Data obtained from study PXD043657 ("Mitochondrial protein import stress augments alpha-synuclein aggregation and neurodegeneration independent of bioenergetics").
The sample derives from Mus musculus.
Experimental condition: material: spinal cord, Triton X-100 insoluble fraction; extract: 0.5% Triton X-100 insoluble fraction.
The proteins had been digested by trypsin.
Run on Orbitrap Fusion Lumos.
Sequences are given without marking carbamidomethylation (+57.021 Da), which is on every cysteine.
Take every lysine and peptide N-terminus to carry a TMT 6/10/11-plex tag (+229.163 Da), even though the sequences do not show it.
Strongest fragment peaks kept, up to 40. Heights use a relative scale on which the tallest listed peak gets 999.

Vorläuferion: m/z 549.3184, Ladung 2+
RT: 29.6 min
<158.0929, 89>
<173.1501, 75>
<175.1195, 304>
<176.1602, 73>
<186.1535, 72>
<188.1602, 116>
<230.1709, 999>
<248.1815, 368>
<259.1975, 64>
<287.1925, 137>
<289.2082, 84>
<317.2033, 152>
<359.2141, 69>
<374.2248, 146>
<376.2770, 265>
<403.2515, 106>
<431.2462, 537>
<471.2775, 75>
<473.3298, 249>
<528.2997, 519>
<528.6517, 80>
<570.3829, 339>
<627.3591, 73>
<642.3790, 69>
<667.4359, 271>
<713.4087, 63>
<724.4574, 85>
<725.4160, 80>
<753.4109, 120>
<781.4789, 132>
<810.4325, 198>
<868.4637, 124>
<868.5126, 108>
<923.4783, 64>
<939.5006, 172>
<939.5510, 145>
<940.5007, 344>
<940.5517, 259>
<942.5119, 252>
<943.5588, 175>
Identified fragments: y1 175.1195, y6 627.3591, b1 287.1925, b3 471.2775, b4 528.2997, b6 753.4109, b7 810.4325, y1-NH3 158.0929, a1 259.1975, a6 725.4160, cleaved tag 230.1709
Candidates: {"GPSGPQGIR": "firm"}
Mods: only the fixed ones
Molecular formula: C44[13C]4H81N14[15N]O14
Calculated monoisotopic mass: 1096.6192 Da
Error: +2.8 ppm
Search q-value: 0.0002
From protein: Collagen alpha-2(I) chain (Col1a2, Q01149)
Protein positions: 1003-1011
Organism: Mus musculus
Neutral mass: 1096.622 Da
Residues whose order the peaks leave open: P2-S3, P5-Q6
Likely interfering peptide: SGGPPPK [z=2] - b2 374.2248, y1 376.2770, b3 431.2462, y2 473.3298, y3 570.3829, y4 667.4359, y5 724.4574, y6 781.4789